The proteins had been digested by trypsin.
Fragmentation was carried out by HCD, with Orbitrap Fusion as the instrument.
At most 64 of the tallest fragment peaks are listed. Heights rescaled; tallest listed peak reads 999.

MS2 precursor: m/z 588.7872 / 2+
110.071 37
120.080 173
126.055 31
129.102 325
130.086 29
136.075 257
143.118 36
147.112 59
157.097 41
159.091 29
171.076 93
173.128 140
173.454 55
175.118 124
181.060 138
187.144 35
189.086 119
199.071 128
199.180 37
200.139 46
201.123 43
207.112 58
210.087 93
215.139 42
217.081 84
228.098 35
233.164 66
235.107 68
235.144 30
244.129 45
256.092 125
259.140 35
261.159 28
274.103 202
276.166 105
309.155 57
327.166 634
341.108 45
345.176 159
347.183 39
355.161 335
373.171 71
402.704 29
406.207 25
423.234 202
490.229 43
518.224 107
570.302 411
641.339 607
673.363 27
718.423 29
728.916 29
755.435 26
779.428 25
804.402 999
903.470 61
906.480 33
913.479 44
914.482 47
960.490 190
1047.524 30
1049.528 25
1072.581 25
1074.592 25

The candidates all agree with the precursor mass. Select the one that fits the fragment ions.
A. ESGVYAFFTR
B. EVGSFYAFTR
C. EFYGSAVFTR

A
Matched b and y ions per candidate: 13 for A, 7 for B and 4 for C.

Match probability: 99%
Explained peaks: 120.080 (imm F), 129.102 (internal GV-CO), 136.075 (imm Y), 157.097 (internal GV), 175.118 (y(1)+), 189.086 (a(2)+), 199.071 (b(2)-H2O+), 207.112 (internal YA-CO), 217.081 (b(2)+), 235.107 (internal YA), 244.129 (internal SGV), 256.092 (b(3)-H2O+), 259.140 (y(2)-NH3+), 274.103 (b(3)+), 276.166 (y(2)+), 345.176 (a(4)+), 355.161 (b(4)-H2O+), 373.171 (b(4)+), 402.704 (y(6)++), 406.207 (y(3)-NH3+), 423.234 (y(3)+), 518.224 (b(5)-H2O+), 570.302 (y(4)+), 641.339 (y(5)+), 804.402 (y(6)+), 903.470 (y(7)+), 960.490 (y(8)+), 1047.524 (y(9)+)